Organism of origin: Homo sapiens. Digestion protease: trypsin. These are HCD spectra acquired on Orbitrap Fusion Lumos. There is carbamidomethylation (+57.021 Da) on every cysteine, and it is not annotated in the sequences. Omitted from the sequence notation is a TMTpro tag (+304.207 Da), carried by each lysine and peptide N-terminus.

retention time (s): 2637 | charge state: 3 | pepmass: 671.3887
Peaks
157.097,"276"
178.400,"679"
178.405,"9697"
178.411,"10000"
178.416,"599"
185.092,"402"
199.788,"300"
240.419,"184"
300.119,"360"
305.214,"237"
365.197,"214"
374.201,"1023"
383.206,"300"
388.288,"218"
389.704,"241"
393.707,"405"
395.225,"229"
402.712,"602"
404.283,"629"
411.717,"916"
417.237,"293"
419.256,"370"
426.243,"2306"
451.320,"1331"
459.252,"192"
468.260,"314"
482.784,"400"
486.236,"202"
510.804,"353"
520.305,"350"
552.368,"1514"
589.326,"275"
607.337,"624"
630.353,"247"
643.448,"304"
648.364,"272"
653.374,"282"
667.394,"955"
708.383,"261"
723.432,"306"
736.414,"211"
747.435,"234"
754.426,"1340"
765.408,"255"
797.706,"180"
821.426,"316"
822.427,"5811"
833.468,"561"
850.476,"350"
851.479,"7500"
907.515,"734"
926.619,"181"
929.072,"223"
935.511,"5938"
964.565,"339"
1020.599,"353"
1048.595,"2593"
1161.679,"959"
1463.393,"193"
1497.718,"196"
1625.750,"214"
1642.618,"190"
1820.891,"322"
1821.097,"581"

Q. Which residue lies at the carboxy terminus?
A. Lysine, written K.

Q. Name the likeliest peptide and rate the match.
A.
1) NTSTGGLLLPSDTK, probability 99%

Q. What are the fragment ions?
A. 451.32 -> y1; 552.37 -> y2; 667.39 -> y3; 754.43 -> y4; 851.48 -> y5; 426.24 -> y5(2+); 964.57 -> y6; 482.78 -> y6(2+); 419.26 -> b1; 520.31 -> b2; 607.34 -> b3; 708.38 -> b4; 765.41 -> b5; 822.43 -> b6; 935.51 -> b7; 1048.60 -> b8; 1161.68 -> b9; 736.41 -> y4-18; 833.47 -> y5-18; 417.24 -> y5-18(2+); 589.33 -> b3-18; 907.52 -> a7; 1020.60 -> a8; 157.10 -> internal-PS-28; 185.09 -> internal-PS; 300.12 -> internal-PSD; 305.21 -> whole tag

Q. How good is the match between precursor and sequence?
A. The calculated m/z comes out at 671.3888, for an error of -0.2 ppm.

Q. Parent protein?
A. X-ray repair cross-complementing protein 6 (XRCC6, P12956), residues 304 to 317.